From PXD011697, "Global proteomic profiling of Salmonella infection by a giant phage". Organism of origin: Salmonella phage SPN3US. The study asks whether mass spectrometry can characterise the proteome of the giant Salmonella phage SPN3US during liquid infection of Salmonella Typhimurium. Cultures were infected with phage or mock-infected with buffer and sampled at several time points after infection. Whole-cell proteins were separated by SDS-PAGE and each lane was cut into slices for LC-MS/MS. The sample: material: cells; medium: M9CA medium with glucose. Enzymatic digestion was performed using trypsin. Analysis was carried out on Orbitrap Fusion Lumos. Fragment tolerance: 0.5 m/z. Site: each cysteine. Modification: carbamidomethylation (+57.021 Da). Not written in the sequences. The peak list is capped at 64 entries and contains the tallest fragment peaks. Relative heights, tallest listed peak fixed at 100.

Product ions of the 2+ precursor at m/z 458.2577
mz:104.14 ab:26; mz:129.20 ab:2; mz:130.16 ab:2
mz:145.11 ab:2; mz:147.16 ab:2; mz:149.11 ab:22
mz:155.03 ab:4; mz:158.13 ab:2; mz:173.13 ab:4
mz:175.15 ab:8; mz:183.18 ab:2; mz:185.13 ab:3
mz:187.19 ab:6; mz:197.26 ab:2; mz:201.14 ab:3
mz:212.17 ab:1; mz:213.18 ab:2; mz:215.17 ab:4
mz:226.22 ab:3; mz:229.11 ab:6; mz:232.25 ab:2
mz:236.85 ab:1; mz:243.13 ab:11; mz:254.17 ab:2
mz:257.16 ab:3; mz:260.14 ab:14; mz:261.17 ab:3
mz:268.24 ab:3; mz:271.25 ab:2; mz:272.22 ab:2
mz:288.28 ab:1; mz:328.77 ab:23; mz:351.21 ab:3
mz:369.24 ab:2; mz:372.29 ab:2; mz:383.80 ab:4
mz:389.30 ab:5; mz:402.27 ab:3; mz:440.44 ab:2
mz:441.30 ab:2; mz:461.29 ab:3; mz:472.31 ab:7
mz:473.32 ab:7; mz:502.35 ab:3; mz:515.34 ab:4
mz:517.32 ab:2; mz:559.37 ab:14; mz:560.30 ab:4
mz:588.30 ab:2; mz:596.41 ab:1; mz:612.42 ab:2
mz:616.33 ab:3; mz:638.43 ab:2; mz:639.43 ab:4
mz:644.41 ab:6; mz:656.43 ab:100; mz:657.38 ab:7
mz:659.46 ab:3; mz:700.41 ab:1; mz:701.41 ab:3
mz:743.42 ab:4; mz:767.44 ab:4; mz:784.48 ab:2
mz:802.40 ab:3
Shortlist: {"MQPGITLR": "90%", "MKNAPNLK": "5%"}
Chemical formula: C39H70N12O11S | Calculated monoisotopic mass: 914.5008 Da | Error: +0.1 ppm | Intensity explained: 51% | Bonds covered: 6 of 7 | Order taken from the database: M1-Q2
Labelled peaks, assuming the first:
y1 175.15
b2-NH3 243.13
b2 260.14
y2 288.28
y6++ 328.77
y3 389.30
y4 502.35
y5 559.37
y5 isotope 560.30
y6-NH3 639.43
y6 656.43
y6 isotope 657.38
y7-NH3 767.44